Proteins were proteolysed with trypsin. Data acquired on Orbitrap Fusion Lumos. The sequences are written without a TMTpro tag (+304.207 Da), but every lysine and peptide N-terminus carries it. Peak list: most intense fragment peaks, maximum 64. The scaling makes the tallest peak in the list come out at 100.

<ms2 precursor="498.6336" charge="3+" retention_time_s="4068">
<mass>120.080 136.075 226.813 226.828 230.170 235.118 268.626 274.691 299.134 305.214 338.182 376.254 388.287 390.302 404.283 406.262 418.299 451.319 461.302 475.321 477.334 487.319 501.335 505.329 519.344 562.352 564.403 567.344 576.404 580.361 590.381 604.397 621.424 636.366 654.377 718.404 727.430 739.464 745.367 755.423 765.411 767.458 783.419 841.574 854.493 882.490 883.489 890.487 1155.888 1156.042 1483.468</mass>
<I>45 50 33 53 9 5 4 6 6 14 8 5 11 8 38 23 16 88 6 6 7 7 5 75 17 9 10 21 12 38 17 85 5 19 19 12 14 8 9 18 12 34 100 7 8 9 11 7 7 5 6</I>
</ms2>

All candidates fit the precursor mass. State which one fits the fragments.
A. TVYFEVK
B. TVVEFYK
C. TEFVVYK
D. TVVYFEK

D. The number of matched b and y ions is 3 for A, 5 for B, 2 for C and 8 for D.

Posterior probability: 0.99
Ion assignments: y1 451.32, y2 580.36, y3 727.43, y4 890.49, b1 406.26, b2 505.33, b3 604.40, b4 767.46, y2-H2O 562.35, b2-H2O 487.32, a2 477.33, a3 576.40, a4 739.46, imm(F) 120.08, imm(Y) 136.08, tag ion 305.21